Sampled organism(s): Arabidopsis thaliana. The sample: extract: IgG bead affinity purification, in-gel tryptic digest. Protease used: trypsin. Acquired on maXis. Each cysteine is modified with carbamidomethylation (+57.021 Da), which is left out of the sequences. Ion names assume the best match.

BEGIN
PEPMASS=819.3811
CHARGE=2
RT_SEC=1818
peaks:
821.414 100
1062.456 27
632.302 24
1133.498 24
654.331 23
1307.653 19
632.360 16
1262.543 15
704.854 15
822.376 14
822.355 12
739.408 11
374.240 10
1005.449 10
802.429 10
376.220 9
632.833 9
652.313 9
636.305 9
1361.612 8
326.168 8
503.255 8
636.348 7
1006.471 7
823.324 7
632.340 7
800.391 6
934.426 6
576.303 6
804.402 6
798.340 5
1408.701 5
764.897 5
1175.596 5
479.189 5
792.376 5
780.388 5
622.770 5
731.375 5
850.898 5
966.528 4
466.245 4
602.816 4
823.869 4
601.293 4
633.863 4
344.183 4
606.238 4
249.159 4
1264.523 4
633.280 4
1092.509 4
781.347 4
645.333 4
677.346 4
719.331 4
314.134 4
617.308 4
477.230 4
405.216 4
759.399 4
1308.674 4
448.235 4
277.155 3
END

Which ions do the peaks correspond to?
y4+ = 503.26; y5+ = 632.30; y6+ = 731.38; y8+ = 1005.45; y9+ = 1062.46; y10+ = 1133.50; y11+ = 1262.54; y12+ = 1361.61; b2+ = 277.16; b3+ = 376.22; b5+ = 576.30; b9+ = 1006.47; y11-H2O++ = 622.77; a2+ = 249.16

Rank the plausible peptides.
1. LYVEAGCNVEEAQR	0.99